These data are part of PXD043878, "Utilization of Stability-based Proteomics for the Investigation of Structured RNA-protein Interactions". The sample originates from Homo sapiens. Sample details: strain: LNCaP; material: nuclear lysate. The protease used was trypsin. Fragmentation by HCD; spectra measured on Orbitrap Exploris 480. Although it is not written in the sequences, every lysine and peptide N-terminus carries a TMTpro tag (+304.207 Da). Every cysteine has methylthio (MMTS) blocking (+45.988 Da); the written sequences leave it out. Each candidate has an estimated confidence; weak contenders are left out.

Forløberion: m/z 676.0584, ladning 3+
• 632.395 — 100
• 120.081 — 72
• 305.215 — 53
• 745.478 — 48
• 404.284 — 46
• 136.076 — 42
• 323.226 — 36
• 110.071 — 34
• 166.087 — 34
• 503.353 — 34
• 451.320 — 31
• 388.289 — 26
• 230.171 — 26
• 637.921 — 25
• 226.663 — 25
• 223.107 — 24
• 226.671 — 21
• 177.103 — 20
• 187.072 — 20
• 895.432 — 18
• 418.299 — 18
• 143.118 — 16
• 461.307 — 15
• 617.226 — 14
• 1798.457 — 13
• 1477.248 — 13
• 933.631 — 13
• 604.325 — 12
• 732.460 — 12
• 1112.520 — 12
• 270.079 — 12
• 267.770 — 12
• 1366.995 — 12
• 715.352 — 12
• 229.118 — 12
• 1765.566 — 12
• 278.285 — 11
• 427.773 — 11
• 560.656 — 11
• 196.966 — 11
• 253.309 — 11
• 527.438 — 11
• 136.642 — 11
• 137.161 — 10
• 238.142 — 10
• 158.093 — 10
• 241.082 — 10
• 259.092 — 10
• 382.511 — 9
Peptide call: VVELPKTEEGLGF, near certain
Modified residues: only the fixed ones | Chemical formula: C81[13C]14H154N16[15N]4O27 | Monoisotopic mass: 2025.1643 Da | Mass error: -5.4 ppm | Explained intensity: 40% | Bond coverage: 7 of 12 | Taxon: Homo sapiens | Neutral mass: 2025.153 Da | Specificity: one end was not made by the enzyme
Labelled peaks:
- y1, 166.087
- y2, 223.107
- b1, 404.284
- b2, 503.353
- b3, 632.395
- b4, 745.478
- b6++, 637.921
- imm F, 120.081
- tag ion, 305.215